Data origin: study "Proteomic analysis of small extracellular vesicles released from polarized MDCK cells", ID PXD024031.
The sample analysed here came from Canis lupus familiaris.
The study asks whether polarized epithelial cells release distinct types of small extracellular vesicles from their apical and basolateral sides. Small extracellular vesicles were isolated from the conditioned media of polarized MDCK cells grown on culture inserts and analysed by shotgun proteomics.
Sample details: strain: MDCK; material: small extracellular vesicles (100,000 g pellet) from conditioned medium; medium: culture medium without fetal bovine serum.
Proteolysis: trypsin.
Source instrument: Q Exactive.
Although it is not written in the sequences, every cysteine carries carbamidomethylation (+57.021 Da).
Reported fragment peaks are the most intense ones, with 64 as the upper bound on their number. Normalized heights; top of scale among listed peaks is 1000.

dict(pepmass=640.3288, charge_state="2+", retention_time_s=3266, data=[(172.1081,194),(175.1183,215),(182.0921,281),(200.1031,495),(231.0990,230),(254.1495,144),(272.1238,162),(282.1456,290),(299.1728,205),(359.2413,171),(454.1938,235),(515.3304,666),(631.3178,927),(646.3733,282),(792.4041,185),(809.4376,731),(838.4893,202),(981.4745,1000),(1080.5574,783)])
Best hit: QAVGDYMGVALR
Confidence: 0.99
Mass error: +3.1 ppm
Bonds covered: 7 of 11
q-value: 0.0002
Protein: Laminin subunit alpha-5 (LAMA5, A0A8C0Z4K3)
Taxon: Canis lupus
Precursor neutral mass: 1278.643 Da
Residues whose order the peaks leave open: Q1-A2, G4-D5, G8-V9, A10-L11
What each peak is: 175.1183: y1+, 359.2413: y3+, 515.3304: y5+, 646.3733: y6+, 809.4376: y7+, 981.4745: y9+, 1080.5574: y10+, 200.1031: b2+, 299.1728: b3+, 792.4041: y7-NH3+, 182.0921: b2-H2O+, 282.1456: b3-NH3+, 454.1938: b5-NH3+, 172.1081: a2+, 631.3178: p-H2O++, 272.1238: int VGD